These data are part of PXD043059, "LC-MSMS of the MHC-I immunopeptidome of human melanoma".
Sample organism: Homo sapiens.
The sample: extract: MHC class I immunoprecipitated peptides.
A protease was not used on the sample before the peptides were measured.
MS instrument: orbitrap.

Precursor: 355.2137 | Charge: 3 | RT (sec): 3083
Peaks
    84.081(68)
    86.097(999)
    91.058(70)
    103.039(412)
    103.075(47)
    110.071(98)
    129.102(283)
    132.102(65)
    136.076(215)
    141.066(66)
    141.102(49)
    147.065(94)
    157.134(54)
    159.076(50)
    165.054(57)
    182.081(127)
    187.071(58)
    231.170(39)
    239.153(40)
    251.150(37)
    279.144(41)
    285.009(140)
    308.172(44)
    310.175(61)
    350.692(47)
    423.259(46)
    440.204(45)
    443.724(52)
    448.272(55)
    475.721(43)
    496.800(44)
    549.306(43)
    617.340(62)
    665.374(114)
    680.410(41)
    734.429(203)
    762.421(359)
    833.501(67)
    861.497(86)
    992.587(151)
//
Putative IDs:
#1 APSKVNVHVL (confident)
Mods: none; Molecular formula: C48H82N14O13; Calculated mass: 1062.6186 Da; Error: +0.6 ppm; Matched intensity: 34%; Bonds covered: 5 of 9; From protein: Superkiller complex protein 3 (SKIC3, Q6PGP7); Position in protein: 731-740; Species: Homo sapiens; Measured neutral mass: 1062.619 Da; Order taken from the database: S3-K4, V5-H8
Fragment assignments: y1 at 132.102; y2 at 231.170; y6 at 680.410; y8++ at 448.272; y9 at 992.587; y9++ at 496.800; a2 at 141.102; imm K-NH3 at 84.081; imm L/I at 86.097; imm H at 110.071